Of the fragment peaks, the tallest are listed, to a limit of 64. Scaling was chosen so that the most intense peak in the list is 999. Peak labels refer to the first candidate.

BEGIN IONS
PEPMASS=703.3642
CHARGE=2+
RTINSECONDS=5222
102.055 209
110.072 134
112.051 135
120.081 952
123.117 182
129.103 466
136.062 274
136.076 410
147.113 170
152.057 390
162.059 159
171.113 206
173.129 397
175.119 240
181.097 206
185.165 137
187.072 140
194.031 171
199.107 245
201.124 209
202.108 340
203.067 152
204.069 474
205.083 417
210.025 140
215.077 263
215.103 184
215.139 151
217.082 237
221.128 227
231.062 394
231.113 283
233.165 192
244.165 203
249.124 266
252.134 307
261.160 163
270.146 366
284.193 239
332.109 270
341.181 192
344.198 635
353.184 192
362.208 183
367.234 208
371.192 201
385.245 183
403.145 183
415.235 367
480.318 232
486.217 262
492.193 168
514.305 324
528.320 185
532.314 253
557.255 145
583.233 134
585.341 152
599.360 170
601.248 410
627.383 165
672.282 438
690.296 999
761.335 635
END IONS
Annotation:
ion	m/z
imm(F)	120.081
y2-H2O	187.072
y2	205.083
a2	221.128
b2-H2O	231.113
b2	249.124
internal APT-H2O	252.134
internal APT	270.146
internal TDD	332.109
internal APTA	341.181
b3-H2O	344.198
b3	362.208
internal PTAT	371.192
internal TIVA	385.245
y4-H2O	403.145
internal PTATD	486.217
y5	492.193
b5-H2O	514.305
b5	532.314
internal PTATDD	601.248
b6-H2O	627.383
y7-H2O	672.282
y7	690.296
y8	761.335
Call: FTIVALAPTATDDA (0.99)
Mods: none
Elemental formula: C63H100N14O22
Calculated mass: 1404.7137 Da
Intensity explained: 48%
Protein match: Ubiquitin carboxyl-terminal hydrolase (Esi_0099_0001, D8LU79)
Position in protein: 241-254
Measured neutral mass: 1404.714 Da

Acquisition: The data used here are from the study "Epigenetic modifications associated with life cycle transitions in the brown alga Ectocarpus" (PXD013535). The sample was sourced from Ectocarpus siliculosus. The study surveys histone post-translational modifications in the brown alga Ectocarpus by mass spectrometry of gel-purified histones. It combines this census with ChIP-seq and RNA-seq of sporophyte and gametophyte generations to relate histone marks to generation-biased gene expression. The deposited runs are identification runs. Conditions of this sample: strain: Ec32; material: histones from isolated nuclei; extract: acid-extracted histones, SDS-PAGE gel band, protease digest. Digestion of the proteins employed trypsin. MS2 spectra: HCD, acquired on Q Exactive HF-X.